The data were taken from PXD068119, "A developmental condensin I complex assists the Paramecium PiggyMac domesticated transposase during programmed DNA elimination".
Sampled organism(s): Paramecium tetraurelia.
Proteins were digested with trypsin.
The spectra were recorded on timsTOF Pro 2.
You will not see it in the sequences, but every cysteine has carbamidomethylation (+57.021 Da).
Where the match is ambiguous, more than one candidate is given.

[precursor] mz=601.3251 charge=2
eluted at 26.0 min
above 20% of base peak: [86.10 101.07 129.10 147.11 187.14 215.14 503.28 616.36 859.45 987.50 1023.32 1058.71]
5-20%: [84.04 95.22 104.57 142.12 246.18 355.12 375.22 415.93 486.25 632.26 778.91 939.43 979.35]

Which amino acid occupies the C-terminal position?
K, lysine.

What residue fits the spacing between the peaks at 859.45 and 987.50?
That is a gap of 128.05, so it matches glutamine (Q) (residue mass 128.06).

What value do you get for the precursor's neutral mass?
(m/z − 1.00728) × 2 = 1200.636 Da.

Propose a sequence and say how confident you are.
TIQDQIDQLK
Match confidence: very strong, 98%

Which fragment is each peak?
859.45	y7
86.10	imm L/I
987.50	y8
503.28	y4
616.36	y5
147.11	y1
215.14	b2
129.10	y1-H2O
101.07	imm Q
187.14	a2
486.25	y4-NH3
84.04	imm Q-NH3